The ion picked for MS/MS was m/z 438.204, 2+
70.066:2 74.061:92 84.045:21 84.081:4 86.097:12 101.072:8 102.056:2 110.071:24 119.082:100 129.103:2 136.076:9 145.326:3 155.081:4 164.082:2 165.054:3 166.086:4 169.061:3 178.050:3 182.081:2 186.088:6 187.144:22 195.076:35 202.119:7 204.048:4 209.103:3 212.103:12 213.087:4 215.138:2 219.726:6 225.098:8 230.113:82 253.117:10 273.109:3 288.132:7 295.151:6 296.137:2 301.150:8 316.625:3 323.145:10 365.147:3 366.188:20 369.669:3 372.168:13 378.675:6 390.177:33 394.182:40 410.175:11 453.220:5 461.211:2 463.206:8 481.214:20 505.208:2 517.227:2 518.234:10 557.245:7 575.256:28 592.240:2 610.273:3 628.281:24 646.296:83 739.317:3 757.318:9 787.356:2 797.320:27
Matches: {"TQAGGAHSF": "99%"}
PTMs: none
Elemental formula: C37H54N12O13
Calculated monoisotopic mass: 874.3933 Da
Backbone bonds with an ion: 7 of 8
Organism: Homo sapiens
Measured neutral mass: 874.393 Da
Marked peaks: 74.061 is a1; 84.045 is imm. Q-17; 101.072 is imm. Q; 110.071 is imm. H; 166.086 is y1; 186.088 is internal AGG; 202.119 is a2; 209.103 is internal AH; 212.103 is b2-18; 213.087 is b2-17; 225.098 is internal HS; 230.113 is b2; 253.117 is y2; 288.132 is y6^2; 296.137 is internal AHS; 301.150 is b3; 323.145 is internal GGAH; 372.168 is y3-18; 378.675 is y8-18^2; 390.177 is y3; 461.211 is y4; 518.234 is y5; 557.245 is y6-18; 575.256 is y6; 628.281 is y7-18; 646.296 is y7

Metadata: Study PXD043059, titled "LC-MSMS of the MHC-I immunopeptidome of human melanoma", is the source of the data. organism=Homo sapiens. The experiment did not involve protease digestion of the sample. MS used: orbitrap.